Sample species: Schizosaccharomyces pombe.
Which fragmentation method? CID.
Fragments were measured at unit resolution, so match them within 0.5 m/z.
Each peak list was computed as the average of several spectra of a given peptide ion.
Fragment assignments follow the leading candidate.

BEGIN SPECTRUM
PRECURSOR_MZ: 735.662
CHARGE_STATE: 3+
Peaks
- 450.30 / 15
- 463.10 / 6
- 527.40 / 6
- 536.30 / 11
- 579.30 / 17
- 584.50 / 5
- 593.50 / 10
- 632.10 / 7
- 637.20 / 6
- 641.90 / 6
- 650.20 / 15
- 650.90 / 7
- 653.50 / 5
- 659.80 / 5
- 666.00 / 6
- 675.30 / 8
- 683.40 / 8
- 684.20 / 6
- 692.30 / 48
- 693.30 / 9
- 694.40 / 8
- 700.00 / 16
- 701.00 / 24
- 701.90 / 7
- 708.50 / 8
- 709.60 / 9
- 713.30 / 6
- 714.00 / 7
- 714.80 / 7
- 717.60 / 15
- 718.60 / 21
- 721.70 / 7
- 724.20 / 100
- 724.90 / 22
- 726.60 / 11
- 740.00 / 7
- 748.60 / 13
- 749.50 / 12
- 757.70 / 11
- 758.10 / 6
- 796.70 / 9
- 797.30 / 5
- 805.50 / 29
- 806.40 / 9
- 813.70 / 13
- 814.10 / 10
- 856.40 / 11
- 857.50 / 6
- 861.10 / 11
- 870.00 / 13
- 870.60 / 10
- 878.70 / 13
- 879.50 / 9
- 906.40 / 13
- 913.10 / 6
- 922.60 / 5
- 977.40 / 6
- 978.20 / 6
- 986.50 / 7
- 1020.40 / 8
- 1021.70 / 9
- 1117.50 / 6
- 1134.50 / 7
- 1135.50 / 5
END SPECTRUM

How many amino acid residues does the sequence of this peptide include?
19 amino acid residues.

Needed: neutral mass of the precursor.
With 1.00728 as the proton mass, (m/z − 1.00728) × 3 = 2203.964 Da.

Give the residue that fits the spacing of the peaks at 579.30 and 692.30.
A gap of 113.00 fits leucine or isoleucine (L/I), residue mass 113.08.

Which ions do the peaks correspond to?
{"450.30": "y4", "579.30": "y5 +E", "692.30": "y6 +L", "805.50": "y7 +L", "906.40": "y8 +T", "632.10": "y11++ +QNN", "856.40": "b7", "536.30": "b9++ +SQ", "593.50": "b10++ +N", "650.20": "b11++ +N", "701.00": "b12++ +T", "757.70": "b13++ +L", "814.10": "b14++ +L", "878.70": "b15++ +E", "986.50": "b17++ +SE", "861.10": "y15-H2O++", "748.60": "b13-H2O++", "675.30": "y12++ or y6-NH3", "693.30": "y6 M+1", "806.40": "y7 M+1", "857.50": "b7 M+1"}

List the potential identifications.
DDHVNM(ox)QSQNNTLLESESK (secure)

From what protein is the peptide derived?
Sporulation-specific protein 15 (spo15, Q10411), residues 801 to 819.

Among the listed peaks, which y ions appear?
y4, y5, y6, y7, y8 and y11.